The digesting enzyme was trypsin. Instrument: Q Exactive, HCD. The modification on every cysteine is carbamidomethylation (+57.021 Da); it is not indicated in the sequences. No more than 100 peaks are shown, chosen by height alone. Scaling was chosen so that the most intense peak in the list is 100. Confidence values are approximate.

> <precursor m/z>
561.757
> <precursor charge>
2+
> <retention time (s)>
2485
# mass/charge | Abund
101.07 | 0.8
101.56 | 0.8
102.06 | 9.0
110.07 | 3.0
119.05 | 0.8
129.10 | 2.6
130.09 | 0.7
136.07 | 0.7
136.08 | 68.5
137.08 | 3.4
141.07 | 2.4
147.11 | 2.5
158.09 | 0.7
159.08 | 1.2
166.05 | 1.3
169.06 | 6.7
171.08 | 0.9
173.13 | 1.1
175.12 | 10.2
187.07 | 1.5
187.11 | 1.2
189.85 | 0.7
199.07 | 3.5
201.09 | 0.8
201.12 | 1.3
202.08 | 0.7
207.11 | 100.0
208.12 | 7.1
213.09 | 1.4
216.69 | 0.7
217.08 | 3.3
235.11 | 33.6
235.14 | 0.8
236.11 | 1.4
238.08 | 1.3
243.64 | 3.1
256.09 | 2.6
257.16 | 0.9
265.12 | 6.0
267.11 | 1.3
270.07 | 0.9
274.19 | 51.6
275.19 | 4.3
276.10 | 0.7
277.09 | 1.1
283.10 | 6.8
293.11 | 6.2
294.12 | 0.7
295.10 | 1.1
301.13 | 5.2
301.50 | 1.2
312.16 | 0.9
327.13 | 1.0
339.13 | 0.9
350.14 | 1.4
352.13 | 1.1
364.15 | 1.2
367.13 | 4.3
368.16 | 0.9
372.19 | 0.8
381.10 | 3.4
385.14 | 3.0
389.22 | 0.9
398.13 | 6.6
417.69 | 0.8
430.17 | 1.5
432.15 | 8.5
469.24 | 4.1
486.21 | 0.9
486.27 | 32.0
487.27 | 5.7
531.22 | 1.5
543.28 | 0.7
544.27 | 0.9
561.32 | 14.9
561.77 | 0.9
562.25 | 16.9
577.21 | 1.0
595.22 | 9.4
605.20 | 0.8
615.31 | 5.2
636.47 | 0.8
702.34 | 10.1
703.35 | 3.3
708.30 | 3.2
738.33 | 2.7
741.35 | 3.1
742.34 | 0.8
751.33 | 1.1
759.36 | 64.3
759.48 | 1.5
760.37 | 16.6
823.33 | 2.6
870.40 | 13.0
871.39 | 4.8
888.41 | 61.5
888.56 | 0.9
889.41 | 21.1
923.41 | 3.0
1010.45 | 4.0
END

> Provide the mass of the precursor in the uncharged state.
1121.499 Da, calculated as (m/z − 1.00728) × 2.

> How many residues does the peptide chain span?
Number of residues: 10.

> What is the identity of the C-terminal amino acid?
It is arginine (R).

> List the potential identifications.
  AYEGSEPDVR (99%)

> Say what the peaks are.
- 102.06: Imm-E
- 136.08: Imm-Y
- 137.08: Imm-Y 13C
- 158.09: y_1-NH3
- 159.08: internal-EG-CO
- 169.06: internal-EG-H2O
- 175.12: y_1
- 187.07: internal-EG
- 199.07: internal-SE-H2O
- 207.11: a_2
- 208.12: a_2 13C
- 213.09: internal-PD
- 217.08: internal-SE
- 235.11: b_2
- 236.11: b_2 13C
- 257.16: y_2-NH3
- 265.12: internal-YE-CO
- 274.19: y_2
- 275.19: y_2 13C
- 293.11: internal-YE
- 294.12: internal-YE 13C
- 312.16: internal-PDV
- 350.14: internal-YEG
- 364.15: b_3
- 372.19: y_3-NH3
- 389.22: y_3
- 469.24: y_4-NH3
- 486.27: y_4
- 487.27: y_4 13C
- 615.31: y_5
- 702.34: y_6
- 703.35: y_6 13C
- 759.36: y_7
- 760.37: y_7 13C
- 870.40: y_8-H2O
- 871.39: y_8-H2O 13C
- 888.41: y_8
- 889.41: y_8 13C

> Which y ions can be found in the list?
y1, y2, y3, y4, y5, y6, y7 and y8.